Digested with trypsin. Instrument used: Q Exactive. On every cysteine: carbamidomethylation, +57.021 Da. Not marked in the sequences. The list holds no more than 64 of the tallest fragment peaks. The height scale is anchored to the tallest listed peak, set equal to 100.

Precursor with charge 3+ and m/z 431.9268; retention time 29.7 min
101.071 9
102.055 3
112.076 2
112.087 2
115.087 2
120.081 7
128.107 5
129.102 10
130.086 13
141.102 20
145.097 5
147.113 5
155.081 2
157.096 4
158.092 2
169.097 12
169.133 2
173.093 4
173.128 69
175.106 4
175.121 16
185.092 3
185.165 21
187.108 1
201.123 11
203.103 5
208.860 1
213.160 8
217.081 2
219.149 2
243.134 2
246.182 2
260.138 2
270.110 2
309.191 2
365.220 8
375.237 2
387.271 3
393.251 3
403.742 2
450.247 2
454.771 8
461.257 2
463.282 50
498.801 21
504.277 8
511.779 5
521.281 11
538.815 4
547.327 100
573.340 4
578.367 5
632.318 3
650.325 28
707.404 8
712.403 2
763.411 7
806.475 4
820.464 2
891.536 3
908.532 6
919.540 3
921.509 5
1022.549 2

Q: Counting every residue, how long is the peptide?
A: Residue count: 12.

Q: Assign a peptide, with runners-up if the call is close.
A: TVPAPVRGELVR
Est. probability: 0.99

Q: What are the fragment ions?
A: y1 at 175.121; y3 at 387.271; y5 at 573.340; y6 2+ at 365.220; y8 2+ at 463.282; y9 2+ at 498.801; y10 2+ at 547.327; b2 at 201.123; y1-NH3 at 158.092; y6-NH3 at 712.403; y8-NH3 at 908.532; y8-NH3 2+ at 454.771; y10-NH3 2+ at 538.815; a2 at 173.128; internal PA-CO at 141.102; internal PA at 169.097; internal LV-CO at 185.165; internal LV at 213.160; internal EL at 243.134; imm E at 102.055; imm R-NH3 at 112.087

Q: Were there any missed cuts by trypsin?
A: 1; cleavage was missed after R7.